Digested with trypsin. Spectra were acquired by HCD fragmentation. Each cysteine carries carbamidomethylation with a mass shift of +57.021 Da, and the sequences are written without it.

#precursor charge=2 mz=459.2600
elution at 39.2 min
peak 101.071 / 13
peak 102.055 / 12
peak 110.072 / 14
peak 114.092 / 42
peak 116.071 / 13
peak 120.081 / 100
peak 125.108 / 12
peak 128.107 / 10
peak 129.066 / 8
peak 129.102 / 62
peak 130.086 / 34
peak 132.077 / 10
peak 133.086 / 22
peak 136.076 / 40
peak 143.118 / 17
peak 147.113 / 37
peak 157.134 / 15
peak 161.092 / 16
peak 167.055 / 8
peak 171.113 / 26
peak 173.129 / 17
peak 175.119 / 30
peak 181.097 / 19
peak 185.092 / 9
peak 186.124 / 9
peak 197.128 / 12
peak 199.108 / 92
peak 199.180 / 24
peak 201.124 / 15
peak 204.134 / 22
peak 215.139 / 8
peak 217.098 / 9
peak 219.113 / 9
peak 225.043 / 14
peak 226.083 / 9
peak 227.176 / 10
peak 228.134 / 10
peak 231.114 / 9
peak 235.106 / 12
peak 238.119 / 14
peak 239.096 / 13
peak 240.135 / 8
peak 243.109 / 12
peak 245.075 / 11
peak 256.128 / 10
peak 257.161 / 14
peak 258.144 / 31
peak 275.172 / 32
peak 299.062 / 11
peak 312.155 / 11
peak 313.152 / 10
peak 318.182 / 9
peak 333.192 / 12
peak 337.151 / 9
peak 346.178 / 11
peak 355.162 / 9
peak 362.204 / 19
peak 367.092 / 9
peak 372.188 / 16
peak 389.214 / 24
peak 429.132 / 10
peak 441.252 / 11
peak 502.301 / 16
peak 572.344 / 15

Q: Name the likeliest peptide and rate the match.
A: [Acetyl]-VGFLPSAGK
Certainty: confident

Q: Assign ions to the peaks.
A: 147.113 is y(1), 204.134 is y(2), 275.172 is y(3), 362.204 is y(4), 572.344 is y(6), 199.108 is b(2), 346.178 is b(3), 129.102 is y(1)-18, 130.086 is y(1)-17, 186.124 is y(2)-18, 257.161 is y(3)-18, 258.144 is y(3)-17, 181.097 is b(2)-18, 441.252 is b(4)-18, 114.092 is a(1), 171.113 is a(2), 318.182 is a(3), 101.071 is internal AG-28, 129.066 is internal AG, 185.092 is internal PS, 238.119 is internal PSA-18, 256.128 is internal PSA, 313.152 is internal PSAG, 120.081 is immonium F

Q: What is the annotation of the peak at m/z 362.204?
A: The ion y(4) accounts for m/z 362.204: the last 4 residues (SAGK), charge 1+.